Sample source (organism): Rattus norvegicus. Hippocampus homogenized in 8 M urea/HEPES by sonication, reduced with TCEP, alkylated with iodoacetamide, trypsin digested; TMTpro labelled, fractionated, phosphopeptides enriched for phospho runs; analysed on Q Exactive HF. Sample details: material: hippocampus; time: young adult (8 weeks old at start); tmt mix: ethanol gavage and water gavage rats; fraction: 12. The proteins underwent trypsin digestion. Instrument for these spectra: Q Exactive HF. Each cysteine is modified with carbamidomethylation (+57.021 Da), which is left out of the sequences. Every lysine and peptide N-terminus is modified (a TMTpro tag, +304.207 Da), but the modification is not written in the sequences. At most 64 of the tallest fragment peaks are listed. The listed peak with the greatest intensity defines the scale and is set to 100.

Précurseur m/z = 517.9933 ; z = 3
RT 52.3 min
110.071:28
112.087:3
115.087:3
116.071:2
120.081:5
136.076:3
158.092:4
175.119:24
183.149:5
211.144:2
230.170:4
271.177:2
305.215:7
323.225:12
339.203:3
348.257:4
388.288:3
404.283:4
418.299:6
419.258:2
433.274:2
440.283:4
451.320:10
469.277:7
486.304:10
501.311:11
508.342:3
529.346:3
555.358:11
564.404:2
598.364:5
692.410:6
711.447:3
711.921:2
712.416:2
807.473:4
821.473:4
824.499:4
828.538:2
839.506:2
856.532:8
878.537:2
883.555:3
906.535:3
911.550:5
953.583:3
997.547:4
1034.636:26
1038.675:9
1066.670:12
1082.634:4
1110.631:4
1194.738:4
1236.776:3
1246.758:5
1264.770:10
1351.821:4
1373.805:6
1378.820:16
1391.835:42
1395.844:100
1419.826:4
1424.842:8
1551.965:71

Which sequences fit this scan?
GRPLQPIPTLR (0.99)

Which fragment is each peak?
1551.965 → prec+
1034.636 → y9+
175.119 → y1+
1066.670 → b7+
501.311 → b2-NH3+
486.304 → y4+
1264.770 → b9+
1038.675 → a7+
856.532 → b5+
469.277 → y4-NH3+
305.215 → cleaved tag
1246.758 → b9-H2O+
598.364 → b3-NH3+
807.473 → y7-NH3+
158.092 → y1-NH3+
824.499 → y7+
1236.776 → a9+
112.087 → R-NH3 immonium
953.583 → b6+
711.447 → b4-NH3+
339.203 → internal-PLQ
839.506 → b5-NH3+
271.177 → y2-NH3+
828.538 → a5+

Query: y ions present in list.
y1, y4, y7 and y9.